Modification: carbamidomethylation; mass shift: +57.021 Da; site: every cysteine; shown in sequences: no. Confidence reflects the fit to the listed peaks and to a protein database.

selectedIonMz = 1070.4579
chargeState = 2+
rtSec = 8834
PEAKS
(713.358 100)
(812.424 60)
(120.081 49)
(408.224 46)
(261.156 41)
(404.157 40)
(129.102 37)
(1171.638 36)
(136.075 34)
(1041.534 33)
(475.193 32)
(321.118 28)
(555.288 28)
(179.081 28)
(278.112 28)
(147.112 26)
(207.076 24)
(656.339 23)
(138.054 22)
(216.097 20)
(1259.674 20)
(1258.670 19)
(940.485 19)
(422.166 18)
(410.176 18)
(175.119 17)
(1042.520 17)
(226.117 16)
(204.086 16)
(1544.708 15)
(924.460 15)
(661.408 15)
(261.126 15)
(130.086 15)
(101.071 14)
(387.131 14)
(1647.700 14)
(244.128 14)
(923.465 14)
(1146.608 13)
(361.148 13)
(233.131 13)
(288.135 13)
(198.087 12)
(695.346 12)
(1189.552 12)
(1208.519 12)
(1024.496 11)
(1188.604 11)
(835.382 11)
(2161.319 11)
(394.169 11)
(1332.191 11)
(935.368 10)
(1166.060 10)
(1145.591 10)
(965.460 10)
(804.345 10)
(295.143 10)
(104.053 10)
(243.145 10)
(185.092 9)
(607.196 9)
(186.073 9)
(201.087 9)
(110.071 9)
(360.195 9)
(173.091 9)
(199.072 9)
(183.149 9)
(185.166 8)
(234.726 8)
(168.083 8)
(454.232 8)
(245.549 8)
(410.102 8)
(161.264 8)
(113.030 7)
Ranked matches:
* (carb)-YNTADDDNFTQVGTFFNK (90%)
Theoretical neutral mass: 2138.9181 Da
Precursor error: -7.9 ppm
Explained intensity: 58%
Backbone bonds with an ion: 13 of 17
Protein: Catalase (DPMN_042143, A0A9D4HWP6)
Position in protein: 430-447
Stretches of unproven order: A4-N8
Labelled peaks:
ion	m/z
imm Q	101.07
imm F	120.08
y1-H2O	129.10
y1-NH3	130.09
imm Y	136.08
y1	147.11
int TA	173.09
a1	179.08
int NT-H2O	198.09
b1	207.08
int NT	216.10
y2-H2O	243.15
y2-NH3	244.13
y2	261.16
int FF	295.14
b2	321.12
a3	394.17
b3-H2O	404.16
y3	408.22
b3	422.17
b4-H2O	475.19
y4	555.29
y5	656.34
y6-H2O	695.35
y6	713.36
y7	812.42
y8-NH3	923.47
y8	940.49
y9-NH3	1024.50
y9	1041.53
y10	1188.60

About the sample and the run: The sample is from Dreissena rostriformis bugensis. The sample: material: digestive gland. Proteins were proteolysed with trypsin. Acquisition instrument: Q Exactive HF-X.